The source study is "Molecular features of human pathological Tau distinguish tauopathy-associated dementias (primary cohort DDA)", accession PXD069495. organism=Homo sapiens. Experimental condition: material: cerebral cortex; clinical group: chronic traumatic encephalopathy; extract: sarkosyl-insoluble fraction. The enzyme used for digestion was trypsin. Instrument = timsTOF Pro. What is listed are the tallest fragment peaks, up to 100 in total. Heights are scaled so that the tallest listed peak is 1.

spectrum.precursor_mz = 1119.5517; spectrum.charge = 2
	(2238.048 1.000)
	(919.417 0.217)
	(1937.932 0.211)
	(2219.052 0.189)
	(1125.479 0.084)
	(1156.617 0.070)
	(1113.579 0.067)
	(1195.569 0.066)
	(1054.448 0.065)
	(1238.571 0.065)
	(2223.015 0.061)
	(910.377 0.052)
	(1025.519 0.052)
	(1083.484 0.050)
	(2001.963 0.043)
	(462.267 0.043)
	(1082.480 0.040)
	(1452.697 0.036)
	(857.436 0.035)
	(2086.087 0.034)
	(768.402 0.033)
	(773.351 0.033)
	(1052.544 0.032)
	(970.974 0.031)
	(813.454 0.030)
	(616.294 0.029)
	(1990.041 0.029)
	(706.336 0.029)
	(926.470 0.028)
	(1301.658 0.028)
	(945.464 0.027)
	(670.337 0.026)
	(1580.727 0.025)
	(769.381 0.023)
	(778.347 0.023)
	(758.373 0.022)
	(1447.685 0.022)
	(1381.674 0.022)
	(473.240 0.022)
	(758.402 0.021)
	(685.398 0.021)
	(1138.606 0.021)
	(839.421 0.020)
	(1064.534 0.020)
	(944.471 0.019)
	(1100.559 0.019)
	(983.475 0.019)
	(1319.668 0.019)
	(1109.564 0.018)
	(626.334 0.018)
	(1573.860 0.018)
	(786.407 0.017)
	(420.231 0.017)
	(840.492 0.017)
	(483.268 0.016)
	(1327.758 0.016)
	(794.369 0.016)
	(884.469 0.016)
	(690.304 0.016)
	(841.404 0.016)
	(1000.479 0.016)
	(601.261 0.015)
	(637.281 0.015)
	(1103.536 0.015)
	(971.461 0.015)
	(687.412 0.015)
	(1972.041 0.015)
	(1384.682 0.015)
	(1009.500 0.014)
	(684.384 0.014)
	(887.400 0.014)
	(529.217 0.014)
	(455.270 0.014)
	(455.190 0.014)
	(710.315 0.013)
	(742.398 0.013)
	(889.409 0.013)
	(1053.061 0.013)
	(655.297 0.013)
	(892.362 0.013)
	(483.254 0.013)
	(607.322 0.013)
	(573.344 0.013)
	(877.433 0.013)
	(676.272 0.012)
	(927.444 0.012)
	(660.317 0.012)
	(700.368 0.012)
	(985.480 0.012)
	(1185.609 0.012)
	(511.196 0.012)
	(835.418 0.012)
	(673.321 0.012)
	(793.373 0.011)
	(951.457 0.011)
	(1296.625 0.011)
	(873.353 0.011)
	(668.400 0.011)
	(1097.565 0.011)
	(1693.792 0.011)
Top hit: WNPFIDNIIASC(pam)SEDTSVR
Assignment confidence: strong, 90%
Chemical formula: C97H148N26O33S
Theoretical neutral mass: 2237.0423 Da
Precursor error: +20.8 ppm
Explained intensity: 44%
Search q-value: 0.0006
Species: Homo sapiens
Measured neutral mass: 2237.089 Da
Order taken from the database: W1-N2, P3-F4, S11-C12, E14-D15, T16-R19
Peak annotations:
462.267,y4
706.336,y6
773.351,b6
793.373,y7
887.400,b7
983.475,b8-NH3
1000.479,b8
1054.448,y9
1113.579,b9
1125.479,y10
1238.571,y11
1447.685,y13-H2O
1580.727,y14
1693.792,y15
1937.932,y17
2238.048,prec
Probable co-eluting peptide: SVNSLDGLASVLYPGC(pam)DTLDK (2+), giving b6 616.294, b9 857.436, y8 919.417, b10 944.471, y9 1082.480, b12 1156.617, y10 1195.569, y12 1381.674, y13 1452.697